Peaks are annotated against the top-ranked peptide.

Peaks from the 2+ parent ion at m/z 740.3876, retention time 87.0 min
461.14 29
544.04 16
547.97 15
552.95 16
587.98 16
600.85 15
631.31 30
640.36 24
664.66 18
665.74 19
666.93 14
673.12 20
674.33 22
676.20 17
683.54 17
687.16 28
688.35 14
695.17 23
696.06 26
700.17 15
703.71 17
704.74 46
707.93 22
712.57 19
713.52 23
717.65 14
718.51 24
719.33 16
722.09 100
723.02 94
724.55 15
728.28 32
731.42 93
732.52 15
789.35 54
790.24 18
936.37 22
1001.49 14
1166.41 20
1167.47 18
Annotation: 461.14 y4, 544.04 b5, 631.31 y6, 640.36 y12²⁺, 673.12 b6-H2O, 731.42 parent-H2O²⁺, 789.35 y8, 790.24 y8 13C, 936.37 y9, 1166.41 y11, 1167.47 y11 13C
Sequence: ISIDDFGTGLSNLK [99%]
Theoretical neutral mass: 1478.7617 Da | Share of listed intensity explained: 32% | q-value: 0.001 | Protein match: Probable cyclic di-GMP phosphodiesterase PdeI (pdeI, P75800)

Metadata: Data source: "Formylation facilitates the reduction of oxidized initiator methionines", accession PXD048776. Species: Escherichia coli. Sample conditions: method: C18 nanoLC, Orbitrap Fusion Lumos, positive mode, DDA CID. Digested with trypsin. The peptide ions were fragmented by CID. Expect fragment mass errors of up to 0.5 m/z.